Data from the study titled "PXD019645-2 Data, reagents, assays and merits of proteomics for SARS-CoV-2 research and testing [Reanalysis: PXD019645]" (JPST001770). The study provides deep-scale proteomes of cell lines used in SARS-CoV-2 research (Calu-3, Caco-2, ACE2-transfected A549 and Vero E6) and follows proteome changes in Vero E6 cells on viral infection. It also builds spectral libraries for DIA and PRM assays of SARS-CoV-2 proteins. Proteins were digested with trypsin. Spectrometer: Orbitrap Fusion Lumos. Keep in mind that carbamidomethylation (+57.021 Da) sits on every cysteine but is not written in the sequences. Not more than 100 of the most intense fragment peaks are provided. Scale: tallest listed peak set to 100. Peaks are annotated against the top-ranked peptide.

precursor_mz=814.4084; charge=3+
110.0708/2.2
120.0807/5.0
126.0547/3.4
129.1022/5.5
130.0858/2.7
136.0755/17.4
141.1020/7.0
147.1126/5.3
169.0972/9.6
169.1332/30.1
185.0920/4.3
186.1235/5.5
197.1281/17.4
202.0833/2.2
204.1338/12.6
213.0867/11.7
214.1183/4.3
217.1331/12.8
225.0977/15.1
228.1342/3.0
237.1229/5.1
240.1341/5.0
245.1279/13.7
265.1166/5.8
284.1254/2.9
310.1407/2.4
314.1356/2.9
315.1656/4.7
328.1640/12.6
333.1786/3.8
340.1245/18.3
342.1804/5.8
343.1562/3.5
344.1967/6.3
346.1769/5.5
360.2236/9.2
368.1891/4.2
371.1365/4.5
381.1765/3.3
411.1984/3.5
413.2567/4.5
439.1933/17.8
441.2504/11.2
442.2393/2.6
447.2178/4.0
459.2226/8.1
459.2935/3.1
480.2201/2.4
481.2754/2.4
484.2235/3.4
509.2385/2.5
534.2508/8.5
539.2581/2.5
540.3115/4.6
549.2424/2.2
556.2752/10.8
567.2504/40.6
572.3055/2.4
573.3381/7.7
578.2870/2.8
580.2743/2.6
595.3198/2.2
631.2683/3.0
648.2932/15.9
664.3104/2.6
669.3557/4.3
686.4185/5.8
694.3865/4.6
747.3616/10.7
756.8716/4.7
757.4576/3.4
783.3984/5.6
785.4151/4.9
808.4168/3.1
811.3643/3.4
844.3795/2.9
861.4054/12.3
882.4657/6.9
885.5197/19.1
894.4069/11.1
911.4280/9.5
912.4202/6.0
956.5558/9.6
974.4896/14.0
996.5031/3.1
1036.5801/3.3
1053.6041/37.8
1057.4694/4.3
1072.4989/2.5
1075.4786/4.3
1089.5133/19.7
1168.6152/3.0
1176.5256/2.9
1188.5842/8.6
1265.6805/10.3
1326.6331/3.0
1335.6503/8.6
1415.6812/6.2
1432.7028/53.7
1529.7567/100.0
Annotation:
147.1126,y1+ +K
360.2236,y3+ +NV
459.2935,y4+ +V
573.3381,y5+ +N
686.4185,y6+ +L
757.4576,y7+ +A
885.5197,y9+ +AG
956.5558,y10+ +A
1053.6041,y11+ +P
1168.6152,y12+ +D
1265.6805,y13+ +P
225.0977,b2+ +SH
340.1245,b3+ +D
439.1933,b4+ +V
567.2504,b5+ +Q
284.1254,b5++
664.3104,b6+ +P
811.3643,b7+ +F
912.4202,b8+ +T
1075.4786,b9+ +Y
1176.5256,b10+ +T
129.1022,y1-H2O+
130.0858,y1-NH3+
1036.5801,y11-NH3+
549.2424,b5-H2O+
894.4069,b8-H2O+
1057.4694,b9-H2O+
1089.5133,b21-H2O++
411.1984,a4+
539.2581,a5+
808.4168,p-H2O+++
240.1341,int PAA
310.1407,int PDP
314.1356,int TPD
328.1640,int NVN
346.1769,int PFT
368.1891,int PAAGA
381.1765,int PDPA
480.2201,int HDVQ
481.2754,int PAAGAL
509.2385,int PFTY
110.0708,imm. H
120.0807,imm. F
136.0755,imm. Y
Assignment: SHDVQPFTYTPDPAAGALNVNVK
Assignment confidence: very strong
Modifications: none | Precursor error: +0.4 ppm | Intensity explained: 40% | Bonds covered: 19 of 22 | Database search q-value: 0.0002 | Neutral mass: 2440.203 Da | Order not shown by the fragments: S1-H2, A15-G16, N21-V22